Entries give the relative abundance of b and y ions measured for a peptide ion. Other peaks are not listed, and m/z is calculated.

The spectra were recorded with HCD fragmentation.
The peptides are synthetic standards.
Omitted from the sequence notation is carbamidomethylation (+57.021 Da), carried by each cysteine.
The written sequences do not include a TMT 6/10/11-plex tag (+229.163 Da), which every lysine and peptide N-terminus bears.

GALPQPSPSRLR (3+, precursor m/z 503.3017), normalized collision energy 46
175.119/13 y1
287.192/10 b1
288.203/5 y2
314.698/3 y5^2
358.229/71 b2
406.741/3 y7^2
471.313/100 b3
519.296/2 y9^2
568.366/5 b4
611.357/11 y11^2
628.389/5 y5
696.424/6 b5
715.421/2 y6
812.474/7 y7
880.509/1 b7
977.562/1 b8
1037.585/2 y9

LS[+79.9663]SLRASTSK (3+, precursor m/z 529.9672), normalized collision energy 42
282.681/2 y3^2
343.254/54 b1
376.276/65 y1
433.739/4 b5^2
439.766/19 y6^2
463.308/100 y2
496.309/14 y7^2
539.825/30 y8^2
564.355/54 y3
651.387/59 y4
722.425/61 y5

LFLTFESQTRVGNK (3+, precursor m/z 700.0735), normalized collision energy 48
343.254/100 b1
376.276/49 y1
401.758/3 y5^2
490.319/76 y2
547.340/40 y3
559.828/7 y8^2
603.407/37 b3
646.409/19 y4
704.454/27 b4
804.951/2 y12^2
851.523/6 b5
878.483/2 y13^2
980.565/7 b6
1118.648/3 y8
1247.691/2 y9
1495.807/2 y11